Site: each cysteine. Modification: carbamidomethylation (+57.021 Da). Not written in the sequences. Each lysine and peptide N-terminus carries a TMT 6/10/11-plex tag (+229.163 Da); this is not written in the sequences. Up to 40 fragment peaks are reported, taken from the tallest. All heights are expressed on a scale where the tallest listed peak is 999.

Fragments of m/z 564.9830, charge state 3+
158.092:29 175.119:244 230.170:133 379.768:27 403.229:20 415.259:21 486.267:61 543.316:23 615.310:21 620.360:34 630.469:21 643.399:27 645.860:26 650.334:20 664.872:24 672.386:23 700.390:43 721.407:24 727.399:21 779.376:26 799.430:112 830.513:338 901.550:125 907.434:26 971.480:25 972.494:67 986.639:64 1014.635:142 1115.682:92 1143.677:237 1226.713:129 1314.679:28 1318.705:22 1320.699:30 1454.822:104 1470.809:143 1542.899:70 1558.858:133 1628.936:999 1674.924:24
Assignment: AKGDALEM(+15.99)LDR, very strong
Formula: C66[13C]8H127N17[15N]2O23S | Matched intensity: 51% | Bonds covered: 6 of 10 | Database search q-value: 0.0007 | Residues whose order the peaks leave open: A1-D4, L9-D10
Fragment assignments: 158.092 is y1-NH3, 175.119 is y1, 230.170 is tag ion, 403.229 is y3, 486.267 is y4-CH4SO, 615.310 is y5-CH4SO, 630.469 is a2, 645.860 is b8++, 799.430 is y7-CH4SO, 830.513 is b4, 901.550 is b5, 971.480 is y9-CH4SO, 986.639 is a6, 1014.635 is b6, 1115.682 is a7, 1143.677 is b7, 1226.713 is b8-CH4SO, 1454.822 is b10-CH4SO

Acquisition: Peptides were generated by digestion with trypsin. Spectra were acquired on Orbitrap Fusion Lumos.